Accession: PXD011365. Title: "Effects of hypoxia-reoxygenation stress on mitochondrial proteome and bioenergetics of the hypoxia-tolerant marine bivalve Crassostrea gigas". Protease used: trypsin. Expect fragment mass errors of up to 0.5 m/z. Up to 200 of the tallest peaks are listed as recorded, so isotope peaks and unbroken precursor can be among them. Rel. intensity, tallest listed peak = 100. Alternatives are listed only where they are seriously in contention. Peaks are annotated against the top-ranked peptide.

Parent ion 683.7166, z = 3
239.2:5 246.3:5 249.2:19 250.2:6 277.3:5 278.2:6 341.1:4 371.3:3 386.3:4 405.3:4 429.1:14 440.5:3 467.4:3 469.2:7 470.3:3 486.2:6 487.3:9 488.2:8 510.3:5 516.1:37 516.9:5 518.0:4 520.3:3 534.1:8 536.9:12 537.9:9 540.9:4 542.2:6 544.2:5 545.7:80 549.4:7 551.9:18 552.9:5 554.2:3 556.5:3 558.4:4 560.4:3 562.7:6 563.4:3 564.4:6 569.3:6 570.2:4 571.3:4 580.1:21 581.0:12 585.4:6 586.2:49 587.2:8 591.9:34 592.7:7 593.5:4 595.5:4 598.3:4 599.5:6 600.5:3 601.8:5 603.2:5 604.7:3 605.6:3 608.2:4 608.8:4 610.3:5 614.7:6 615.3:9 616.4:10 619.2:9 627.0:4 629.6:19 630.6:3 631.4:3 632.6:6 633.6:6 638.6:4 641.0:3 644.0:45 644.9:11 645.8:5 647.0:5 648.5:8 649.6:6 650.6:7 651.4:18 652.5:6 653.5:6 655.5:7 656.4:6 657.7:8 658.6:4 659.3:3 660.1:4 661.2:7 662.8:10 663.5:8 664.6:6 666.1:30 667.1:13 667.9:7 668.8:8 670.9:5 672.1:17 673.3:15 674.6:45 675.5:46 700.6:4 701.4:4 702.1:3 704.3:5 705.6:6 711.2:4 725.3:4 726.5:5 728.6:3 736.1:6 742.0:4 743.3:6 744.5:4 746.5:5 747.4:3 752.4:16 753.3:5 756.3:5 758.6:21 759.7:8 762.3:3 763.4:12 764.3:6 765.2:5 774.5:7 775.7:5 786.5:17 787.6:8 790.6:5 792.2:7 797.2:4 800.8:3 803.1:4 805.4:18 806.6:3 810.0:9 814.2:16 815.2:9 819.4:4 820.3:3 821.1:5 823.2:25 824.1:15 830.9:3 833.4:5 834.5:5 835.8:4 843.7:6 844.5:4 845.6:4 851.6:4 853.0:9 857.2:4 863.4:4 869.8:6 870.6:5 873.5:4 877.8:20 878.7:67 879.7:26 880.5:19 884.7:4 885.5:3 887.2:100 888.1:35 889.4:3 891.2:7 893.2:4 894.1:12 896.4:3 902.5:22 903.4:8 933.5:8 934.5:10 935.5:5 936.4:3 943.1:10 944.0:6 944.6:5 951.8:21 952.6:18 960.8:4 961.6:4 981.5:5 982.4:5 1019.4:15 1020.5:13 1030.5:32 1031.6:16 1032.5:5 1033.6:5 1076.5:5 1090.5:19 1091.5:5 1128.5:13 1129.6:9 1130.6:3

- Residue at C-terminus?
  That is lysine (K).

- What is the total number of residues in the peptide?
  17 residues long.

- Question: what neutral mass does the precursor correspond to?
  With 1.00728 as the proton mass, (m/z − 1.00728) × 3 = 2048.128 Da.

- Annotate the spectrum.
  y2	246.3
y7	786.5
y8	933.5
y9	1030.5
y9 2+	516.1
y10 2+	580.1
y11 2+	644.0
y13 2+	758.6
y14 2+	823.2
y15 2+	887.2
y15 3+	591.9
b6	763.4
b8	1019.4
b14 2+	853.0
b15 2+	902.5
a2	249.2
b6 M+1	764.3
y7 M+1	787.6
y9 M+1	1031.6

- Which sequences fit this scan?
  {"YIQENDKKPFIQVTVVK": 0.99}

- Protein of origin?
  Actin-modulator (A0A8W8LQ59), residues 334 to 350; the same sequence is also encoded elsewhere (other genes: 1).